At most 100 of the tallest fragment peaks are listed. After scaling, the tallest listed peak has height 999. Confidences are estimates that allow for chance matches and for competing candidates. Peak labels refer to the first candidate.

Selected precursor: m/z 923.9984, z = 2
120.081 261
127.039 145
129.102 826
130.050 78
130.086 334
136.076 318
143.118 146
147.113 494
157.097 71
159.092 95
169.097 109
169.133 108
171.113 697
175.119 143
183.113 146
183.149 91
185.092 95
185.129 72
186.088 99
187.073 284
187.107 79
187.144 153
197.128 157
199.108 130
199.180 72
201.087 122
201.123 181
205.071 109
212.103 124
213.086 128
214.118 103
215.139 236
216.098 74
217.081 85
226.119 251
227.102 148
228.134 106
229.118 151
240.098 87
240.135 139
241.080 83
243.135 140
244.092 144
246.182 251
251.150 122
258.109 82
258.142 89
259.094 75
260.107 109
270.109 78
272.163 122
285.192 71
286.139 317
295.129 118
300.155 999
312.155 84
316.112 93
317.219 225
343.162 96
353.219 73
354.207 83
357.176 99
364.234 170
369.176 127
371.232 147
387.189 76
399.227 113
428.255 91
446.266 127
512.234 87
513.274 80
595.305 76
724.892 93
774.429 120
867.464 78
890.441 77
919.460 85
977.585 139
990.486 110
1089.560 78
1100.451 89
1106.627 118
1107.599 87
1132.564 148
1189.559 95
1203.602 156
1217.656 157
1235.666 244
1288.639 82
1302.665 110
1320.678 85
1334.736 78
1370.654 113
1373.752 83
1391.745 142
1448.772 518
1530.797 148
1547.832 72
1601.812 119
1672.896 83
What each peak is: 147.113: y1 | 246.182: y2 | 317.219: y3 | 446.266: y4 | 977.585: y8 | 1106.627: y9 | 1235.666: y10 | 1334.736: y11 | 1391.745: y12 | 1448.772: y13 | 724.892: y13²⁺ | 1547.832: y14 | 774.429: y14²⁺ | 867.464: y16²⁺ | 171.113: b2 | 300.155: b3 | 399.227: b4 | 513.274: b6 | 595.305: b11²⁺ | 1288.639: b12 | 1530.797: b14 | 1601.812: b15 | 129.102: y1-H2O | 130.086: y1-NH3 | 428.255: y4-H2O | 1217.656: y10-H2O | 1373.752: y12-H2O | 143.118: a2 | 272.163: a3 | 371.232: a4 | 157.097: internal-VG | 187.073: internal-GE | 201.087: internal-EA | 201.123: internal-EV-CO | 214.118: internal-VGG | 215.139: internal-IE-CO | 229.118: internal-EV | 241.080: internal-EE-H2O | 243.135: internal-IE | 259.094: internal-EE | 286.139: internal-GEV | 343.162: internal-GEVG | 136.076: Y immonium
Proposed sequence: LGEVGGVEEYRVIEAVK
How sure: 0.99
Backbone bonds with an ion: 15 of 16
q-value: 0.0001
Residues the ladder does not order: Y10-R11

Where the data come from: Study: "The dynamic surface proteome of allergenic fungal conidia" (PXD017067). Recorded for this sample: organism: Alternaria alternata; material: resting conidia. The digestion used trypsin. The instrument used was Q Exactive.